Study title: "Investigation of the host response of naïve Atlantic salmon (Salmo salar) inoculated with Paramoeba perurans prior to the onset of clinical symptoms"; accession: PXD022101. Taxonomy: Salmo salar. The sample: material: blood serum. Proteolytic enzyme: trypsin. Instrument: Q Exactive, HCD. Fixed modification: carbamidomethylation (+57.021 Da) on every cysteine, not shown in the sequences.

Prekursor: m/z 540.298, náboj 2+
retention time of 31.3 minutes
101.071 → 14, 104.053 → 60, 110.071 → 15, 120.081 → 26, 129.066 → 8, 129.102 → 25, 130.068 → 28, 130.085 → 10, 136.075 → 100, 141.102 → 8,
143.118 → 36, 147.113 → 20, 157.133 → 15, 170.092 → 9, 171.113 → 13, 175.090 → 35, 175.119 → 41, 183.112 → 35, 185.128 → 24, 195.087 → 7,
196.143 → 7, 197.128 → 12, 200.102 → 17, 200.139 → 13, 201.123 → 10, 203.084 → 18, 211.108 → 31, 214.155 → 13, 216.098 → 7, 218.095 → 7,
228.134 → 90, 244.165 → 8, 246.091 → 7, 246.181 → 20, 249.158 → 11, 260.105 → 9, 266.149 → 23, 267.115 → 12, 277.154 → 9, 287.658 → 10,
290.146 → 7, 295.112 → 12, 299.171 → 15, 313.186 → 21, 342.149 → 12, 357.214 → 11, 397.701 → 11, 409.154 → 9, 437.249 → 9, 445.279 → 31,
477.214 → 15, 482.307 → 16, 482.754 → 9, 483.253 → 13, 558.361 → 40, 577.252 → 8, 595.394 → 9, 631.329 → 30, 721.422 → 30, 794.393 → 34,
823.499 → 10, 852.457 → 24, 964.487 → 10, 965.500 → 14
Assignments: 101.07: immonium Q, 104.05: immonium M, 129.10: y1-H2O, 130.09: y1-NH3, 136.08: immonium Y, 147.11: y1, 200.14: a2, 211.11: b2-NH3, 228.13: b2, 246.18: y2, 299.17: int. AQV, 313.19: int. IAQ, 342.15: b3-NH3, 357.21: y3-NH3, 409.15: int. NMY, 445.28: y4, 558.36: y5, 721.42: y6, 852.46: y7
Leading candidate: LNMYIAQVK
Estimated confidence: very high, 99%
Mods: none
Formula: C49H82N12O13S
Cleavages seen: 6 of 8